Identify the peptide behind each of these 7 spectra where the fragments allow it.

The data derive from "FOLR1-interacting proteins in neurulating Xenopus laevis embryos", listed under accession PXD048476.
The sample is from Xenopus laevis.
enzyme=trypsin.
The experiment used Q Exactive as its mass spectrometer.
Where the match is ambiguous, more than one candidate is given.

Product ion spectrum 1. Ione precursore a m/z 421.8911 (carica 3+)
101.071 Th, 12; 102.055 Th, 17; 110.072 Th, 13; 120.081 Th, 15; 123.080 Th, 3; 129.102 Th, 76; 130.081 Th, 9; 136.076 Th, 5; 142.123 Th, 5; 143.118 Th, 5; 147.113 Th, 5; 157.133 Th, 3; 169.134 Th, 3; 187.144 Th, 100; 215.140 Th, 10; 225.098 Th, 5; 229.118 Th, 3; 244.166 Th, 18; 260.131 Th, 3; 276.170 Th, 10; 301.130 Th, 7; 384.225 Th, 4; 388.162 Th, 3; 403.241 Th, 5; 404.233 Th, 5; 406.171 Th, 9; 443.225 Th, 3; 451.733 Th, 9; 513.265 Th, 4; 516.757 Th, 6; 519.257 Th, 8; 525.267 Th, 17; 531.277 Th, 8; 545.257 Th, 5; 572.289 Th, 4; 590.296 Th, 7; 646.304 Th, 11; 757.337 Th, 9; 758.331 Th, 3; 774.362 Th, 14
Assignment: TIFKQN[Deamidated]EGTPK (prob. 0.99)
Chemical formula: C56H90N14O19
Calculated monoisotopic mass: 1262.6507 Da
Order taken from the database: T1-I2, E7-T9
Interpreted peaks:
101.071 Th, 12 = imm. Q; 102.055 Th, 17 = imm. E; 110.072 Th, 13 = unassigned; 120.081 Th, 15 = imm. F; 123.080 Th, 3 = unassigned; 129.102 Th, 76 = y1-H2O; 130.081 Th, 9 = unassigned; 136.076 Th, 5 = unassigned; 142.123 Th, 5 = unassigned; 143.118 Th, 5 = unassigned; 147.113 Th, 5 = y1; 157.133 Th, 3 = unassigned; 169.134 Th, 3 = unassigned; 187.144 Th, 100 = a2; 215.140 Th, 10 = b2; 225.098 Th, 5 = unassigned; 229.118 Th, 3 = unassigned; 244.166 Th, 18 = y2; 260.131 Th, 3 = unassigned; 276.170 Th, 10 = internal-FK; 301.130 Th, 7 = unassigned; 384.225 Th, 4 = y4-H2O; 388.162 Th, 3 = unassigned; 403.241 Th, 5 = unassigned; 404.233 Th, 5 = unassigned; 406.171 Th, 9 = unassigned; 443.225 Th, 3 = unassigned; 451.733 Th, 9 = y8^2+; 513.265 Th, 4 = y5-H2O; 516.757 Th, 6 = y9-NH3^2+; 519.257 Th, 8 = internal-FKQN[Deamidated]; 525.267 Th, 17 = y9^2+; 531.277 Th, 8 = y5; 545.257 Th, 5 = unassigned; 572.289 Th, 4 = unassigned; 590.296 Th, 7 = unassigned; 646.304 Th, 11 = y6; 757.337 Th, 9 = y7-NH3; 758.331 Th, 3 = unassigned; 774.362 Th, 14 = y7

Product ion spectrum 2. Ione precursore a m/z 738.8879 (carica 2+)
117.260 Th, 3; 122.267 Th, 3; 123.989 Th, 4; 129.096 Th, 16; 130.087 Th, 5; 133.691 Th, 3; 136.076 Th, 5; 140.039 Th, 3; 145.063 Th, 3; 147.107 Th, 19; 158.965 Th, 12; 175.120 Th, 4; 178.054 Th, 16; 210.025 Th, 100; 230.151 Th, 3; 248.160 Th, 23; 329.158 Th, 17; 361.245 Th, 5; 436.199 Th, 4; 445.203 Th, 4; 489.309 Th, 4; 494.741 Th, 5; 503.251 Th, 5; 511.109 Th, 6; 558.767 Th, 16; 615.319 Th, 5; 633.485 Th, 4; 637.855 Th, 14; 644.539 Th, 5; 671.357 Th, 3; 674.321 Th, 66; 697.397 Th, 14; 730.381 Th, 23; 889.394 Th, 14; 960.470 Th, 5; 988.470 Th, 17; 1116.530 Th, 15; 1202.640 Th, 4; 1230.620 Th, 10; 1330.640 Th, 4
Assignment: SN[Deamidated]RVSESQVQLTK (prob. 0.95)
Chemical formula: C60H105N19O24
Calculated monoisotopic mass: 1475.7580 Da
Order taken from the database: S1-N2, R3-E6, S7-Q8
Interpreted peaks:
117.260 Th, 3 = unassigned; 122.267 Th, 3 = unassigned; 123.989 Th, 4 = unassigned; 129.096 Th, 16 = unassigned; 130.087 Th, 5 = y1-NH3; 133.691 Th, 3 = unassigned; 136.076 Th, 5 = unassigned; 140.039 Th, 3 = unassigned; 145.063 Th, 3 = unassigned; 147.107 Th, 19 = unassigned; 158.965 Th, 12 = unassigned; 175.120 Th, 4 = unassigned; 178.054 Th, 16 = unassigned; 210.025 Th, 100 = unassigned; 230.151 Th, 3 = y2-H2O; 248.160 Th, 23 = y2; 329.158 Th, 17 = unassigned; 361.245 Th, 5 = y3; 436.199 Th, 4 = b8-H2O^2+; 445.203 Th, 4 = b8^2+; 489.309 Th, 4 = y4; 494.741 Th, 5 = b9^2+; 503.251 Th, 5 = unassigned; 511.109 Th, 6 = unassigned; 558.767 Th, 16 = b10^2+; 615.319 Th, 5 = b11^2+; 633.485 Th, 4 = unassigned; 637.855 Th, 14 = y11^2+; 644.539 Th, 5 = unassigned; 671.357 Th, 3 = unassigned; 674.321 Th, 66 = b6; 697.397 Th, 14 = unassigned; 730.381 Th, 23 = precursor-NH3^2+; 889.394 Th, 14 = b8; 960.470 Th, 5 = a9; 988.470 Th, 17 = b9; 1116.530 Th, 15 = b10; 1202.640 Th, 4 = unassigned; 1230.620 Th, 10 = unassigned; 1330.640 Th, 4 = b12

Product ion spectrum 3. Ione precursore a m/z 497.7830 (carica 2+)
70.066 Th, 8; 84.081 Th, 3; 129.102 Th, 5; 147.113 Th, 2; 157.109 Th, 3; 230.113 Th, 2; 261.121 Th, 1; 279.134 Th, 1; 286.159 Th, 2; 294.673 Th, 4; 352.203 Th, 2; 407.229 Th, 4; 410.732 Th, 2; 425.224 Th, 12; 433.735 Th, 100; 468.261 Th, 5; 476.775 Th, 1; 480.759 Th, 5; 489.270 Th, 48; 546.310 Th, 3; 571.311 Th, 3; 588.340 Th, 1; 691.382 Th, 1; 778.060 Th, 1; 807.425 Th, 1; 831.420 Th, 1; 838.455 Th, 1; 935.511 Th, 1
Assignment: RFQRPYK (prob. 0.75)
Interpreted peaks:
70.066 Th, 8 = imm. P; 84.081 Th, 3 = imm. K-NH3; 129.102 Th, 5 = y1-H2O; 147.113 Th, 2 = y1; 157.109 Th, 3 = unassigned; 230.113 Th, 2 = unassigned; 261.121 Th, 1 = unassigned; 279.134 Th, 1 = unassigned; 286.159 Th, 2 = b4-NH3^2+; 294.673 Th, 4 = b4^2+; 352.203 Th, 2 = unassigned; 407.229 Th, 4 = y3; 410.732 Th, 2 = unassigned; 425.224 Th, 12 = unassigned; 433.735 Th, 100 = unassigned; 468.261 Th, 5 = unassigned; 476.775 Th, 1 = unassigned; 480.759 Th, 5 = unassigned; 489.270 Th, 48 = precursor-NH3^2+; 546.310 Th, 3 = y4-NH3; 571.311 Th, 3 = b4-NH3; 588.340 Th, 1 = b4; 691.382 Th, 1 = y5; 778.060 Th, 1 = unassigned; 807.425 Th, 1 = unassigned; 831.420 Th, 1 = b6-NH3; 838.455 Th, 1 = y6; 935.511 Th, 1 = unassigned

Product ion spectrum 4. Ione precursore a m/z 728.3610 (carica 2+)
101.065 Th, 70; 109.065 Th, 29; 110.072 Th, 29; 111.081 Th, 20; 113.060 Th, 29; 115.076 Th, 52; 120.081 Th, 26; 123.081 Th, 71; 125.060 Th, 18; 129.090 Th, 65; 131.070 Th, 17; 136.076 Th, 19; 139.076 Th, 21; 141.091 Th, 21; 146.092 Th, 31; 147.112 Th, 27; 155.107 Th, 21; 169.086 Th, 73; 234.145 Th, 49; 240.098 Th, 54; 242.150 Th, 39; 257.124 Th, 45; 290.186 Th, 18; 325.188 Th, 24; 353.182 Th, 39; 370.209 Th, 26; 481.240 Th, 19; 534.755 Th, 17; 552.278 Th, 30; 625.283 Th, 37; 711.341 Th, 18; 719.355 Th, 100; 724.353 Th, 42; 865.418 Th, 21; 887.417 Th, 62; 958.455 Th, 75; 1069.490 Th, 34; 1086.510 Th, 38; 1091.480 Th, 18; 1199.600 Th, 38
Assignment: QQIQAYVM[Dioxidation]DISK (prob. 0.90)
Chemical formula: C62H102N16O22S
Calculated monoisotopic mass: 1454.7075 Da
Order taken from the database: M8-I10
Interpreted peaks:
101.065 Th, 70 = unassigned; 109.065 Th, 29 = unassigned; 110.072 Th, 29 = unassigned; 111.081 Th, 20 = unassigned; 113.060 Th, 29 = unassigned; 115.076 Th, 52 = unassigned; 120.081 Th, 26 = unassigned; 123.081 Th, 71 = unassigned; 125.060 Th, 18 = unassigned; 129.090 Th, 65 = unassigned; 131.070 Th, 17 = unassigned; 136.076 Th, 19 = imm. Y; 139.076 Th, 21 = unassigned; 141.091 Th, 21 = unassigned; 146.092 Th, 31 = unassigned; 147.112 Th, 27 = y1; 155.107 Th, 21 = unassigned; 169.086 Th, 73 = unassigned; 234.145 Th, 49 = y2; 240.098 Th, 54 = b2-NH3; 242.150 Th, 39 = internal-QI; 257.124 Th, 45 = b2; 290.186 Th, 18 = unassigned; 325.188 Th, 24 = unassigned; 353.182 Th, 39 = b3-NH3; 370.209 Th, 26 = b3; 481.240 Th, 19 = b4-NH3; 534.755 Th, 17 = y9-H2O^2+; 552.278 Th, 30 = b5-NH3; 625.283 Th, 37 = y5; 711.341 Th, 18 = unassigned; 719.355 Th, 100 = precursor-H2O^2+; 724.353 Th, 42 = y6; 865.418 Th, 21 = unassigned; 887.417 Th, 62 = y7; 958.455 Th, 75 = y8; 1069.490 Th, 34 = y9-NH3; 1086.510 Th, 38 = y9; 1091.480 Th, 18 = b9-H2O; 1199.600 Th, 38 = y10

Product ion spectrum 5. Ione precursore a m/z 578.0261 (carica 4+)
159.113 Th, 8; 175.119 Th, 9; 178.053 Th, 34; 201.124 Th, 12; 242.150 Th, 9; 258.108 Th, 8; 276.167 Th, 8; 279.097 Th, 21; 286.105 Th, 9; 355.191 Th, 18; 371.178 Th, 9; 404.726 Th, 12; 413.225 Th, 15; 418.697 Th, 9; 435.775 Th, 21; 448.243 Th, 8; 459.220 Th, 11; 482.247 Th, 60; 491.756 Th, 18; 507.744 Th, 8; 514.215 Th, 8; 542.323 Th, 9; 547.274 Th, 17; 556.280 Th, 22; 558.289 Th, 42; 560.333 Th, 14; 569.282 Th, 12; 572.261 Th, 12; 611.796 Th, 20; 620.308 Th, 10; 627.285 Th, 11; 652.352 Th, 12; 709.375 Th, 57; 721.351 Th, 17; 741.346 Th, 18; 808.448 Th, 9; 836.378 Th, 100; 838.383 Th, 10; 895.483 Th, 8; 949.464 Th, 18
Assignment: KSQN[Deamidated]VYDLQEDSISGVC[Carbamidomethyl]HTK (prob. 0.40); or KSQ[Deamidated]NVYDLQEDSISGVC[Carbamidomethyl]HTK (prob. 0.05)
Interpreted peaks for the leading candidate:
159.113 Th, 8 = unassigned; 175.119 Th, 9 = unassigned; 178.053 Th, 34 = unassigned; 201.124 Th, 12 = unassigned; 242.150 Th, 9 = unassigned; 258.108 Th, 8 = unassigned; 276.167 Th, 8 = unassigned; 279.097 Th, 21 = unassigned; 286.105 Th, 9 = unassigned; 355.191 Th, 18 = unassigned; 371.178 Th, 9 = unassigned; 404.726 Th, 12 = unassigned; 413.225 Th, 15 = unassigned; 418.697 Th, 9 = b7^2+; 435.775 Th, 21 = unassigned; 448.243 Th, 8 = unassigned; 459.220 Th, 11 = b4; 482.247 Th, 60 = unassigned; 491.756 Th, 18 = unassigned; 507.744 Th, 8 = unassigned; 514.215 Th, 8 = unassigned; 542.323 Th, 9 = unassigned; 547.274 Th, 17 = unassigned; 556.280 Th, 22 = unassigned; 558.289 Th, 42 = b5; 560.333 Th, 14 = unassigned; 569.282 Th, 12 = unassigned; 572.261 Th, 12 = unassigned; 611.796 Th, 20 = unassigned; 620.308 Th, 10 = unassigned; 627.285 Th, 11 = unassigned; 652.352 Th, 12 = unassigned; 709.375 Th, 57 = unassigned; 721.351 Th, 17 = b6; 741.346 Th, 18 = unassigned; 808.448 Th, 9 = unassigned; 836.378 Th, 100 = b7; 838.383 Th, 10 = unassigned; 895.483 Th, 8 = unassigned; 949.464 Th, 18 = b8

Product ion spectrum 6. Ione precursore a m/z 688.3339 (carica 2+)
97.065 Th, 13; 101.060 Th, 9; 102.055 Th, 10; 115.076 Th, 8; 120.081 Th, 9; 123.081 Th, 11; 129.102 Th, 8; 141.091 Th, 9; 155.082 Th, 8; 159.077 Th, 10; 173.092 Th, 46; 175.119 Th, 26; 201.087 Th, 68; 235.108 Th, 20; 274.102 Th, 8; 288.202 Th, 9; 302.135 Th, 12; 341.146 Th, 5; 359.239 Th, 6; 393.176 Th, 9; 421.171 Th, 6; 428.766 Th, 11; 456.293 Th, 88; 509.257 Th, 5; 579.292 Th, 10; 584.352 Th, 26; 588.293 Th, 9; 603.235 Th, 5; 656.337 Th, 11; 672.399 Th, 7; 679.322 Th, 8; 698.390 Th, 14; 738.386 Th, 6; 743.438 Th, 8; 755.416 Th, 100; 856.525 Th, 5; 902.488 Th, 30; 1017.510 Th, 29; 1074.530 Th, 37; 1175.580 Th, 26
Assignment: AETGN[Deamidated]FGNQPALR (prob. 0.99)
Chemical formula: C58H90N18O21
Calculated monoisotopic mass: 1374.6528 Da
Order taken from the database: A1-E2
Interpreted peaks:
97.065 Th, 13 = unassigned; 101.060 Th, 9 = unassigned; 102.055 Th, 10 = imm. E; 115.076 Th, 8 = unassigned; 120.081 Th, 9 = imm. F; 123.081 Th, 11 = unassigned; 129.102 Th, 8 = unassigned; 141.091 Th, 9 = unassigned; 155.082 Th, 8 = unassigned; 159.077 Th, 10 = internal-TG; 173.092 Th, 46 = a2; 175.119 Th, 26 = y1; 201.087 Th, 68 = b2; 235.108 Th, 20 = unassigned; 274.102 Th, 8 = internal-TGN[Deamidated]; 288.202 Th, 9 = y2; 302.135 Th, 12 = b3; 341.146 Th, 5 = b4-H2O; 359.239 Th, 6 = y3; 393.176 Th, 9 = unassigned; 421.171 Th, 6 = internal-TGN[Deamidated]F; 428.766 Th, 11 = unassigned; 456.293 Th, 88 = y4; 509.257 Th, 5 = y9^2+; 579.292 Th, 10 = y11-H2O^2+; 584.352 Th, 26 = y5; 588.293 Th, 9 = y11^2+; 603.235 Th, 5 = b6-H2O; 656.337 Th, 11 = unassigned; 672.399 Th, 7 = unassigned; 679.322 Th, 8 = precursor-H2O^2+; 698.390 Th, 14 = y6; 738.386 Th, 6 = y7-NH3; 743.438 Th, 8 = unassigned; 755.416 Th, 100 = y7; 856.525 Th, 5 = unassigned; 902.488 Th, 30 = y8; 1017.510 Th, 29 = y9; 1074.530 Th, 37 = y10; 1175.580 Th, 26 = y11

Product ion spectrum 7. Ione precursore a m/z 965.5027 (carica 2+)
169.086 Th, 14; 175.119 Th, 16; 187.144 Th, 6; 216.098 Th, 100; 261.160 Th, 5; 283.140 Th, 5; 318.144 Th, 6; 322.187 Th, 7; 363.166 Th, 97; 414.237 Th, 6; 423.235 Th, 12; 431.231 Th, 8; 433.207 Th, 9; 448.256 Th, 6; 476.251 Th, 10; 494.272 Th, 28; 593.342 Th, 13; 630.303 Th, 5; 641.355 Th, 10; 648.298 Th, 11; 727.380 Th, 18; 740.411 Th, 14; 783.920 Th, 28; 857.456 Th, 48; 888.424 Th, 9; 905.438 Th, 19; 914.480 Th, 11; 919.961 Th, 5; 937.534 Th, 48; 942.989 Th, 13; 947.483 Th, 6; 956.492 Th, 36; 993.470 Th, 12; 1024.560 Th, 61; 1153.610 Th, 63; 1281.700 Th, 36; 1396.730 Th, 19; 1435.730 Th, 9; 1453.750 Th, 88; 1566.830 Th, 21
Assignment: TNFLGDKESPVFVATFR with an M+2 precursor (prob. 0.99)
Chemical formula: C89H134N22O26
Calculated monoisotopic mass: 1926.9840 Da
Order taken from the database: T1-N2, G5-D6, K7-E8, S9-V11
Interpreted peaks:
169.086 Th, 14 = unassigned; 175.119 Th, 16 = y1; 187.144 Th, 6 = unassigned; 216.098 Th, 100 = b2; 261.160 Th, 5 = unassigned; 283.140 Th, 5 = unassigned; 318.144 Th, 6 = unassigned; 322.187 Th, 7 = y2; 363.166 Th, 97 = b3; 414.237 Th, 6 = internal-LGDK; 423.235 Th, 12 = y3; 431.231 Th, 8 = internal-SPVF; 433.207 Th, 9 = internal-FLGD; 448.256 Th, 6 = a4; 476.251 Th, 10 = b4; 494.272 Th, 28 = y4; 593.342 Th, 13 = y5; 630.303 Th, 5 = unassigned; 641.355 Th, 10 = unassigned; 648.298 Th, 11 = b6; 727.380 Th, 18 = unassigned; 740.411 Th, 14 = y6; 783.920 Th, 28 = unassigned; 857.456 Th, 48 = unassigned; 888.424 Th, 9 = unassigned; 905.438 Th, 19 = b8; 914.480 Th, 11 = unassigned; 919.961 Th, 5 = unassigned; 937.534 Th, 48 = unassigned; 942.989 Th, 13 = unassigned; 947.483 Th, 6 = unassigned; 956.492 Th, 36 = unassigned; 993.470 Th, 12 = unassigned; 1024.560 Th, 61 = unassigned; 1153.610 Th, 63 = unassigned; 1281.700 Th, 36 = unassigned; 1396.730 Th, 19 = unassigned; 1435.730 Th, 9 = y13-NH3; 1453.750 Th, 88 = unassigned; 1566.830 Th, 21 = unassigned